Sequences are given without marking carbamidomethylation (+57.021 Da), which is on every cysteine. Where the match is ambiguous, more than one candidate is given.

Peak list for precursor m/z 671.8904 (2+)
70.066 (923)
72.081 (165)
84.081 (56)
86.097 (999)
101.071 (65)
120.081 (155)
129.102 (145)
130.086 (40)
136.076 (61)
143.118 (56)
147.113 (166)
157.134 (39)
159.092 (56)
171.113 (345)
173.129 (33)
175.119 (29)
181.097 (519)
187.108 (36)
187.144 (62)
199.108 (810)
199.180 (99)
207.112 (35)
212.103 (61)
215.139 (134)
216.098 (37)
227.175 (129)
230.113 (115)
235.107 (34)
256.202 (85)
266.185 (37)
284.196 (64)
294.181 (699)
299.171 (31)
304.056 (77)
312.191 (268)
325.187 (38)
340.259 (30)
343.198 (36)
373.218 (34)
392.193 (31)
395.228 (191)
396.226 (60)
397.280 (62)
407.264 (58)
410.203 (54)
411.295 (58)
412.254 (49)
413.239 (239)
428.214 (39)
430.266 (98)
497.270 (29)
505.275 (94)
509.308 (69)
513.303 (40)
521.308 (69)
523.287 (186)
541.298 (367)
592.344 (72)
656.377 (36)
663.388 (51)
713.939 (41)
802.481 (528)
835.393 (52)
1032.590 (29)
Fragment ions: 147.113 y1; 294.181 y2; 407.264 y3; 521.308 y4; 592.344 y5; 802.481 y7; 199.108 b2; 312.191 b3; 413.239 b4; 541.298 b5; 129.102 y1-H2O; 130.086 y1-NH3; 181.097 b2-H2O; 395.228 b4-H2O; 523.287 b5-H2O; 171.113 a2; 284.196 a3; 513.303 a5; 187.144 internal-TI-CO; 212.103 internal-TQ-H2O; 215.139 internal-TI; 230.113 internal-TQ; 299.171 internal-IAN; 325.187 internal-ITQ-H2O; 343.198 internal-ITQ; 396.226 internal-PIAN; 412.254 internal-IANI; 509.308 internal-PIANI; 656.377 internal-PIANIF; 70.066 immonium P; 84.081 immonium K-NH3; 86.097 immonium L/I; 101.071 immonium Q; 120.081 immonium F
Candidate sequences:
- PTITQPIANIFK: almost certain
Modified residues: none; Mass error: +0.5 ppm; Share of listed intensity explained: 82%; Bonds covered: 9 of 11; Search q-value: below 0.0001; Taxon: Cryptococcus neoformans; Measured neutral mass: 1341.766 Da
Likely co-fragmented peptide: LLIAVGEEFPTR, 2+, precursor 672.88. Ions: 175.119 y1; 227.175 b2; 340.259 b3; 373.218 y3; 411.295 b4; 835.393 y7

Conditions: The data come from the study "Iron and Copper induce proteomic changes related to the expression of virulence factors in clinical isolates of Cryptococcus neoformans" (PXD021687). Sample source (organism): Cryptococcus neoformans VNI. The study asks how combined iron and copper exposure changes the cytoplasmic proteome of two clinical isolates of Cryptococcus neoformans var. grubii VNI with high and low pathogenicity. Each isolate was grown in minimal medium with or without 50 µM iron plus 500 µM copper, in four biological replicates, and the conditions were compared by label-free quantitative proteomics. Recorded for this sample: strain: clinical isolate 2807 (VNI); material: cytoplasmic protein extract of yeast cells; medium: minimal medium. Cleaved with trypsin. Data were collected on Q Exactive HF.